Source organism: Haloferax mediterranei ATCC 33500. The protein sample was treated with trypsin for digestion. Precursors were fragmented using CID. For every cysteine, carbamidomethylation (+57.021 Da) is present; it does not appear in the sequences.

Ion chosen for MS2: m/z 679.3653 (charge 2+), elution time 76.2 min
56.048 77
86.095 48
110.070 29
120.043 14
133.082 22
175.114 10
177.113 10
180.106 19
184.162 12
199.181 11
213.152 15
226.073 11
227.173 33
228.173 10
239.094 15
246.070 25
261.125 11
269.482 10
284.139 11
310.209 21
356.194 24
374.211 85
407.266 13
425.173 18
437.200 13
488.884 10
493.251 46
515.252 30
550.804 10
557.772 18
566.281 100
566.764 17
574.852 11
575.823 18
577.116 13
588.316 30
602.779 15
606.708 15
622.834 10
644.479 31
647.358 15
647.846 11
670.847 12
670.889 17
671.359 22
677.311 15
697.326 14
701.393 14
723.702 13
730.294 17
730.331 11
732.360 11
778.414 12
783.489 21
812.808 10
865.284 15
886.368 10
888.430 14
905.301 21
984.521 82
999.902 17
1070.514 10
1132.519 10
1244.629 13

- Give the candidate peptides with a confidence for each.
  ILM[+15.9949]PWLNEGIR
Confidence: 99%

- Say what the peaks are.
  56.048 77 n/a
86.095 48 imm. L/I
110.070 29 n/a
120.043 14 n/a
133.082 22 n/a
175.114 10 n/a
177.113 10 n/a
180.106 19 n/a
184.162 12 n/a
199.181 11 a2
213.152 15 n/a
226.073 11 n/a
227.173 33 b2
228.173 10 n/a
239.094 15 n/a
246.070 25 n/a
261.125 11 n/a
269.482 10 n/a
284.139 11 n/a
310.209 21 b3-CH4SO
356.194 24 b3-H2O
374.211 85 b3
407.266 13 b4-CH4SO
425.173 18 n/a
437.200 13 n/a
488.884 10 n/a
493.251 46 n/a
515.252 30 n/a
550.804 10 n/a
557.772 18 y9-NH3++
566.281 100 y9++
566.764 17 n/a
574.852 11 n/a
575.823 18 n/a
577.116 13 n/a
588.316 30 y5
602.779 15 n/a
606.708 15 n/a
622.834 10 y10++
644.479 31 n/a
647.358 15 n/a
647.846 11 n/a
670.847 12 p-NH3++
670.889 17 n/a
671.359 22 n/a
677.311 15 n/a
697.326 14 internal PWLNEG
701.393 14 y6
723.702 13 n/a
730.294 17 n/a
730.331 11 n/a
732.360 11 n/a
778.414 12 n/a
783.489 21 n/a
812.808 10 n/a
865.284 15 n/a
886.368 10 n/a
888.430 14 n/a
905.301 21 n/a
984.521 82 y8
999.902 17 n/a
1070.514 10 b9
1132.519 10 n/a
1244.629 13 y10